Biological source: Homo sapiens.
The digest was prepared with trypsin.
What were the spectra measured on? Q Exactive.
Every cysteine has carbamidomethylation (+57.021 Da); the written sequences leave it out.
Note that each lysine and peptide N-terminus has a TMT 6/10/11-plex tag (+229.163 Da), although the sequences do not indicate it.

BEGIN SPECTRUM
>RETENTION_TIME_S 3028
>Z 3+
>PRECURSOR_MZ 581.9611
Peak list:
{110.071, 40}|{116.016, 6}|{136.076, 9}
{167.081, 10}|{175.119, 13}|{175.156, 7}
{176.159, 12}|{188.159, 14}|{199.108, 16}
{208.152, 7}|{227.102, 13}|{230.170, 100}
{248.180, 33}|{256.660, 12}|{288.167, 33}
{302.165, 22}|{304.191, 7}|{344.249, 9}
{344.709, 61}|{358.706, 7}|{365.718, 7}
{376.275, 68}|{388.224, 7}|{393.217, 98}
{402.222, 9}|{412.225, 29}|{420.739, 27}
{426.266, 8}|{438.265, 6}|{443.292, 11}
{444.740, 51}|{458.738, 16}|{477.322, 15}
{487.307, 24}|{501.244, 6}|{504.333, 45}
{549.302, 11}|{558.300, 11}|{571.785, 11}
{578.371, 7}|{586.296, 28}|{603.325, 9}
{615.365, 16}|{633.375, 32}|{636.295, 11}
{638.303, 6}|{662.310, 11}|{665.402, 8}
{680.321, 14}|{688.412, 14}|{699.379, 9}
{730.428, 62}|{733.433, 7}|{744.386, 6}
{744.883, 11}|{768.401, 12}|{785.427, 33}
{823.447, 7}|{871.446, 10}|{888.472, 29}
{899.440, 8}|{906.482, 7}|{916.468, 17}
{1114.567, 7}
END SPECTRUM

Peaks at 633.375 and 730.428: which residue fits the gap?
It works out to 97.053, which fits proline (P) (residue mass 97.053).

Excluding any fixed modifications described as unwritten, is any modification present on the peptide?
Yes; phosphorylation on S5.

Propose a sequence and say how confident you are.
RGCIS(ph)MPEQK
Reliability: 0.99
Other contenders: none close

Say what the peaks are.
mz,ion
199.108,int. PE-CO
227.102,int. PE
230.170,tag ion
302.165,b3(2+)
358.706,b4(2+)
365.718,y4(2+)
376.275,y1
393.217,b5-H3PO4(2+)
426.266,b2-NH3
443.292,b2
458.738,b6-H3PO4(2+)
487.307,y2-NH3
504.333,y2
549.302,p-H3PO4(3+)
571.785,b8-H3PO4(2+)
586.296,b3-NH3
603.325,b3
615.365,y3-H2O
633.375,y3
699.379,b4-NH3
730.428,y4
785.427,b5-H3PO4
916.468,b6-H3PO4

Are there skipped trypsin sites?
The number of missed sites is 1: after R1.

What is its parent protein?
Nuclear receptor coactivator 4 (NCOA4, Q13772), residues 182 to 191.